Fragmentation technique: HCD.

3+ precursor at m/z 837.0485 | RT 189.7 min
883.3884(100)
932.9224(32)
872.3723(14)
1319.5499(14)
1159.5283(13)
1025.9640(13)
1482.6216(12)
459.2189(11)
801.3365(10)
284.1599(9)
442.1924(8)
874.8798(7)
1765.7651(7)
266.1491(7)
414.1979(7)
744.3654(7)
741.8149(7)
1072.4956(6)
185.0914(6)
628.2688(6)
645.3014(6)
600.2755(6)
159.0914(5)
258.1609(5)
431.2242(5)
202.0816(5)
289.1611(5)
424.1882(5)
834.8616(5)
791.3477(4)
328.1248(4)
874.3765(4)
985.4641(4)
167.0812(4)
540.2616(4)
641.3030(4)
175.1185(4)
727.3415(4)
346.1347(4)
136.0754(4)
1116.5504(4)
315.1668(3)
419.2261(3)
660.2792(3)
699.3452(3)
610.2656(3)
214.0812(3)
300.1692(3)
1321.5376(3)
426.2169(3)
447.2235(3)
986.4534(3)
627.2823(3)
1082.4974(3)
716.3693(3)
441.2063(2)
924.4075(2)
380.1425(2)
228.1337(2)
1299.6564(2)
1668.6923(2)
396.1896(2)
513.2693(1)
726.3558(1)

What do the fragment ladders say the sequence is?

The precursor appears at m/z 837.0485 with charge 3+; its neutral mass is 2508.124 Da.

y series (read from the C-terminus; start 19.018, water plus a proton):
y1 175.1185: +156.1007 = R
y2 289.1611: +114.0426 = N
y3 426.2169: +137.0558 = H
y4 540.2616: +114.0447 = N
y5 641.3030: +101.0414 = T
y6 801.3365: +160.0335 = C(+57.02)
y7 872.3723: +71.0358 = A
y8 985.4641: +113.0918 = L/I
y9 1072.4956: +87.0315 = S
y10 1159.5283: +87.0327 = S
y11 1319.5499: +160.0216 = C(+57.02)
y12 1482.6216: +163.0717 = Y
y? 1765.7651: +283.1435 = maybe P + W; order not shown
MH+ - last y ion: 743.37 = a gap, not read here

b series, N-terminal residue first, counted from a proton (1.007):
b? 346.1347: +345.1274 = a gap, not read here
b? 459.2189: +113.0842 = L/I
b? 645.3014: +186.0825 = W
b? 744.3654: +99.0640 = V

Partial sequence: (345.1274 Da)LWV(283.1435 Da)YC(+57.02)SSLAC(+57.02)TNHNR. L is written for L/I.

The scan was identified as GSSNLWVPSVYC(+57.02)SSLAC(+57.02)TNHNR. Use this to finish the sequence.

345.1274 Da is GSSN, whose residues add up to 345.128.
283.1435 Da is PSV, whose residues add up to 283.153.
Its calculated mass is 2508.127 Da, and the precursor gives 2508.124.

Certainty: very strong, 99%
Fragment matches: 175.1185 -> y1, 289.1611 -> y2, 426.2169 -> y3, 540.2616 -> y4, 641.3030 -> y5, 801.3365 -> y6, 872.3723 -> y7, 985.4641 -> y8, 1072.4956 -> y9, 1159.5283 -> y10, 1319.5499 -> y11, 660.2792 -> y11++, 1482.6216 -> y12, 741.8149 -> y12++, 791.3477 -> y13++, 1668.6923 -> y14, 834.8616 -> y14++, 1765.7651 -> y15, 883.3884 -> y15++, 932.9224 -> y16++, 1025.9640 -> y17++, 1082.4974 -> y18++, 346.1347 -> b4, 459.2189 -> b5, 645.3014 -> b6, 744.3654 -> b7, 874.3765 -> y15-H2O++, 874.8798 -> y15-NH3++, 924.4075 -> y16-NH3++, 214.0812 -> b3-H2O, 328.1248 -> b4-H2O, 441.2063 -> b5-H2O, 442.1924 -> b5-NH3, 627.2823 -> b6-H2O, 628.2688 -> b6-NH3, 726.3558 -> b7-H2O, 727.3415 -> b7-NH3, 431.2242 -> a5, 716.3693 -> a7, 167.0812 -> internal PS-H2O, 185.0914 -> internal PS, 202.0816 -> internal SN, 228.1337 -> internal NL, 266.1491 -> internal VPS-H2O, 284.1599 -> internal VPS, 300.1692 -> internal LW, 315.1668 -> internal SNL, 447.2235 -> internal PSVY, 136.0754 -> imm Y, 159.0914 -> imm W